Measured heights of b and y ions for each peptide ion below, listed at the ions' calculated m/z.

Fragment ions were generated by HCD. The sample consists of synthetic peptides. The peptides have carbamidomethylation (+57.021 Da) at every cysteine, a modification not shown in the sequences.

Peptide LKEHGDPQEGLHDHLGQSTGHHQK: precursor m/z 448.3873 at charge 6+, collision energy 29
147.113 (0.16) "y1"
206.619 (0.08) "y3++"
242.186 (0.05) "b2"
254.648 (0.06) "b4++"
275.171 (0.07) "y2"
340.672 (0.44) "b6++"
364.856 (0.08) "y10+++"
397.699 (0.37) "y7++"
410.543 (0.07) "y11+++"
412.230 (0.18) "y3"
448.885 (1.00) "y12+++"
453.227 (0.45) "b8++"
461.728 (0.15) "y8++"
486.232 (0.20) "b13+++"
490.239 (0.57) "y9++"
494.571 (0.31) "y13+++"
531.918 (0.42) "b14+++"
532.266 (0.38) "y14+++"
546.259 (0.20) "b10++"
546.781 (0.12) "y10++"
551.273 (0.31) "y15+++"
588.620 (0.20) "b16+++"
594.287 (0.23) "y16+++"
606.311 (0.14) "y5"
631.306 (0.24) "b17+++"
680.336 (0.29) "b6"
707.358 (0.07) "y6"
741.353 (0.07) "y13++"
794.390 (0.13) "y7"
882.427 (0.06) "b16++"

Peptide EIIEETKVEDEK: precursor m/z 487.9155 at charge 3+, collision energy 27
147.113 (0.07) "y1"
243.134 (0.16) "b2"
276.155 (0.30) "y2"
310.150 (0.01) "y5++"
356.218 (0.01) "b3"
374.198 (0.02) "y6++"
391.182 (0.03) "y3"
424.722 (0.13) "y7++"
489.243 (0.23) "y8++"
520.225 (0.07) "y4"
553.764 (1.00) "y9++"
610.306 (0.94) "y10++"
619.293 (0.10) "y5"
666.848 (0.02) "y11++"
747.388 (0.03) "y6"
848.436 (0.07) "y7"
977.479 (0.05) "y8"
1106.521 (0.02) "y9"

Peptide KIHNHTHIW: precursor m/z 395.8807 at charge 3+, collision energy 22
205.097 (0.95) "y1"
242.186 (0.02) "b2"
247.148 (0.02) "b4++"
315.677 (0.08) "b5++"
318.181 (0.36) "y2"
347.177 (0.08) "y5++"
366.201 (0.01) "b6++"
379.245 (0.07) "b3"
404.198 (0.23) "y6++"
434.730 (1.00) "b7++"
455.240 (0.03) "y3"
472.728 (0.36) "y7++"
491.272 (0.88) "b8++"
493.288 (0.03) "b4"
529.270 (0.55) "y8++"
630.347 (0.02) "b5"
693.347 (0.05) "y5"
731.395 (0.03) "b6"
807.390 (0.05) "y6"
868.454 (0.07) "b7"

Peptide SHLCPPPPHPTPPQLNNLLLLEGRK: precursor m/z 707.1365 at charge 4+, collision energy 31
147.113 (0.16) "y1"
225.098 (1.00) "b2"
298.136 (0.08) "b5++"
301.685 (0.06) "y5++"
338.182 (0.67) "b3"
346.663 (0.29) "b6++"
358.227 (0.14) "y6++"
360.235 (0.23) "y3"
395.189 (0.24) "b7++"
414.769 (0.15) "y7++"
489.278 (0.27) "y4"
498.213 (0.54) "b4"
512.245 (0.38) "b9++"
515.254 (0.06) "b14+++"
535.654 (0.23) "y14+++"
585.354 (0.07) "y10++"
590.963 (0.04) "b16+++"
595.266 (0.10) "b5"
602.362 (0.55) "y5"
611.295 (0.22) "b11++"
628.977 (0.34) "b17+++"
666.672 (0.24) "b18+++"
708.348 (0.27) "b13++"
712.076 (0.11) "y19+++"
715.446 (0.88) "y6"
744.427 (0.12) "y20+++"
772.377 (0.62) "b14++"
776.778 (0.49) "y21+++"
802.978 (0.86) "y14++"
828.530 (0.56) "y7"
828.919 (0.22) "b15++"
830.121 (0.09) "y22+++"
853.502 (0.07) "y15++"
885.941 (0.14) "b16++"
886.424 (0.26) "b8"
902.028 (0.27) "y16++"
941.614 (0.10) "y8"
942.962 (0.28) "b17++"
999.504 (0.13) "b18++"
1023.483 (0.08) "b9"
1055.657 (0.07) "y9"
1056.046 (0.07) "b19++"
1067.610 (0.08) "y19++"
1164.663 (0.10) "y21++"

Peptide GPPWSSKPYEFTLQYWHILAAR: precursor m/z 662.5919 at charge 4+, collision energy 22
155.081 (0.19) "b2"
175.119 (0.01) "y1"
252.134 (0.03) "b3"
340.714 (0.01) "y6++"
430.277 (0.01) "y4"
433.753 (0.01) "y7++"
438.214 (0.02) "b4"
515.285 (0.01) "y8++"
525.246 (0.01) "b5"
543.361 (0.01) "y5"
565.269 (0.01) "b10++"
579.314 (0.02) "y9++"
612.278 (0.01) "b6"
635.856 (0.02) "y10++"
636.665 (0.02) "y15+++"
638.803 (0.01) "b11++"
679.363 (0.01) "y16+++"
680.420 (0.01) "y6"
686.380 (0.04) "y11++"
702.335 (0.01) "b17+++"
708.374 (0.03) "y17+++"
737.385 (0.09) "y18+++"
740.373 (0.02) "b7"
759.914 (0.03) "y12++"
799.411 (0.14) "y19+++"
824.436 (0.01) "y13++"
831.762 (1.00) "y20+++"
866.500 (0.01) "y7"
905.967 (0.01) "y14++"
954.494 (0.04) "y15++"
1029.563 (0.01) "y8"
1105.573 (0.02) "y18++"
1129.531 (0.01) "b10"
1157.621 (0.01) "y9"

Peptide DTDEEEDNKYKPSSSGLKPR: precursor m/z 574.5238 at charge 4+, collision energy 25
175.119 (0.01) "y1"
200.637 (0.01) "y3++"
217.082 (0.29) "b2"
257.179 (0.01) "y4++"
272.172 (0.03) "y2"
285.690 (0.01) "y5++"
310.179 (0.01) "y9+++"
329.206 (0.01) "y6++"
332.109 (0.07) "b3"
372.722 (0.01) "y7++"
400.267 (0.02) "y3"
407.231 (0.01) "y11+++"
416.238 (0.01) "y8++"
449.930 (0.01) "y12+++"
461.151 (0.04) "b4"
464.764 (0.19) "y9++"
487.944 (0.06) "y13+++"
513.351 (0.01) "y4"
526.286 (0.05) "y14+++"
528.812 (0.02) "y10++"
569.300 (0.19) "y15+++"
590.194 (0.02) "b5"
610.343 (0.02) "y11++"
612.315 (0.28) "y16+++"
655.329 (0.28) "y17+++"
657.404 (0.01) "y6"
693.671 (1.00) "y18+++"
719.237 (0.01) "b6"
727.354 (0.02) "y19+++"
788.926 (0.01) "y14++"
853.447 (0.01) "y15++"
917.968 (0.01) "y16++"
928.521 (0.01) "y9"
1239.465 (0.01) "b10"

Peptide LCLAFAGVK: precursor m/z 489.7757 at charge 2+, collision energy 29
147.113 (0.21) "y1"
261.158 (0.06) "y5++"
274.122 (0.59) "b2"
374.240 (0.06) "y4"
387.206 (0.10) "b3"
433.234 (0.28) "y8++"
521.308 (0.14) "y5"
592.345 (0.42) "y6"
705.429 (1.00) "y7"
865.460 (0.35) "y8"

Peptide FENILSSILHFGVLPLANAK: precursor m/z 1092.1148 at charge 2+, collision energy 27
147.113 (0.09) "y1"
218.150 (0.09) "y2"
277.118 (0.10) "b2"
332.193 (0.25) "y3"
391.161 (0.35) "b3"
403.230 (0.23) "y4"
504.245 (0.33) "b4"
613.367 (1.00) "y6"
617.329 (0.14) "b5"
726.451 (0.28) "y7"
783.954 (0.07) "y15++"
825.519 (0.05) "y8"
840.496 (0.24) "y16++"
882.541 (0.36) "y9"
897.038 (0.06) "y17++"
904.477 (0.10) "b8"
926.522 (0.07) "b17++"
954.059 (0.20) "y18++"
1017.562 (0.12) "b9"
1018.581 (0.08) "y19++"
1019.062 (0.09) "b19++"
1029.609 (0.38) "y10"
1154.620 (0.26) "b10"
1166.668 (0.74) "y11"
1279.752 (0.57) "y12"
1301.689 (0.26) "b11"
1358.710 (0.10) "b12"
1392.836 (0.15) "y13"
1457.779 (0.25) "b13"
1479.868 (0.16) "y14"
1566.900 (0.34) "y15"
1570.863 (0.51) "b14"
1679.984 (0.21) "y16"
1781.000 (0.06) "b16"
1852.037 (0.11) "b17"

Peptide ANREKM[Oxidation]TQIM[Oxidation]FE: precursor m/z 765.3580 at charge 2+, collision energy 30
148.060 (0.18) "y1"
186.087 (0.04) "b2"
295.129 (0.62) "y2"
342.188 (0.19) "b3"
442.164 (1.00) "y3"
471.231 (0.31) "b4"
488.237 (0.33) "b8++"
544.779 (0.50) "b9++"
555.248 (0.16) "y4"
594.767 (0.06) "y9++"
599.326 (0.45) "b5"
618.297 (0.94) "b10++"
691.831 (0.65) "b11++"
746.361 (0.36) "b6"
784.355 (0.11) "y6"
847.409 (0.18) "b7"
975.468 (0.58) "b8"
1088.552 (0.80) "b9"
1235.587 (0.19) "b10"

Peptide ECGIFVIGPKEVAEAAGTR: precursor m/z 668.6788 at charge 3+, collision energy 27
175.119 (0.02) "y1"
290.081 (0.06) "b2"
333.188 (0.03) "y3"
347.102 (0.03) "b3"
404.225 (0.04) "y4"
475.262 (0.08) "y5"
516.278 (0.02) "y10++"
564.804 (0.05) "y11++"
593.315 (0.35) "y12++"
604.305 (0.07) "y6"
649.857 (0.37) "y13++"
675.342 (0.11) "y7"
699.391 (0.28) "y14++"
772.925 (1.00) "y15++"
774.410 (0.05) "y8"
819.407 (0.02) "b7"
829.467 (0.12) "y16++"
857.978 (0.62) "y17++"
864.935 (0.02) "b17++"
903.453 (0.07) "y9"
937.993 (0.04) "y18++"
1128.601 (0.03) "y11"
1185.622 (0.05) "y12"
1298.706 (0.03) "y13"

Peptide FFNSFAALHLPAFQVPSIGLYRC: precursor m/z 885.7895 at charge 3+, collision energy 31
179.048 (0.01) "y1"
295.144 (0.09) "b2"
335.150 (0.01) "y2"
409.187 (0.05) "b3"
483.247 (0.23) "y8++"
496.219 (0.03) "b4"
498.213 (0.03) "y3"
532.781 (0.02) "y9++"
611.297 (0.03) "y4"
623.324 (0.01) "b11++"
643.287 (0.01) "b5"
658.843 (0.03) "b12++"
668.318 (0.19) "y5"
732.377 (0.03) "b13++"
781.403 (0.09) "y6"
796.406 (0.05) "b14++"
810.932 (0.01) "y14++"
845.941 (0.02) "b15++"
868.435 (0.13) "y7"
879.461 (0.01) "y15++"
898.446 (0.01) "b8"
965.487 (1.00) "y8"
1007.041 (0.01) "y18++"
1035.505 (0.05) "b9"
1064.556 (0.11) "y9"
1148.589 (0.12) "b10"
1181.112 (0.03) "y21++"
1192.614 (0.02) "y10"
1245.641 (0.01) "b11"
1316.679 (0.04) "b12"
1463.747 (0.03) "b13"
1507.773 (0.07) "y13"
1591.806 (0.03) "b14"
1690.874 (0.02) "b15"